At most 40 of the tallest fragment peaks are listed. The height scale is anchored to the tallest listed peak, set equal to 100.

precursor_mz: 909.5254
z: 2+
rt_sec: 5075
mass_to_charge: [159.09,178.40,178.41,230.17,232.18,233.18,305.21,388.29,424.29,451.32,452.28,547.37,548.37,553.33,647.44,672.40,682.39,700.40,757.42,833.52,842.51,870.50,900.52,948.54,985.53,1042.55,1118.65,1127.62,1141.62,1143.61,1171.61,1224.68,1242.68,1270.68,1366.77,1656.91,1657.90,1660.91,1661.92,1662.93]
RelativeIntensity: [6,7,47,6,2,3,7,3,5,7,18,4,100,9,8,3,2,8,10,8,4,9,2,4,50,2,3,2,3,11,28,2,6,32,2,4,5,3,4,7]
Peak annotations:
y1+ +K(tmtpro): 451.32
y2+ +P: 548.37
y3+ +V: 647.44
y4+ +W: 833.52
y5+ +D: 948.54
y7+ +GL: 1118.65
y9+ +TF: 1366.77
b1+ +(tmtpro)-F: 452.28
b2+ +T: 553.33
b3+ +F: 700.40
b4+ +G: 757.42
b5+ +L: 870.50
b6+ +D: 985.53
b7+ +W: 1171.61
b8+ +V: 1270.68
b3-H2O+: 682.39
a1+: 424.29
a3+: 672.40
a5+: 842.51
a7+: 1143.61
a8+: 1242.68
precursor-H2O++: 900.52
immonium W: 159.09
whole tag: 305.21
Best candidate: (tmtpro)-FTFGLDWVPK(tmtpro)
Match probability: 0.99
Modifications: a TMTpro tag on the N-terminus and a TMTpro tag on K10
Elemental formula: C77[13C]14H134N14[15N]4O20
Bond coverage: 9 of 9
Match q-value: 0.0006
Order not fixed by the main ion series: none

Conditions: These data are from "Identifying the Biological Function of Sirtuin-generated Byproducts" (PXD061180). The sample was taken from Homo sapiens. Enzymatic digestion was performed using trypsin. Note that the data were acquired on Orbitrap Fusion Lumos with HCD fragmentation.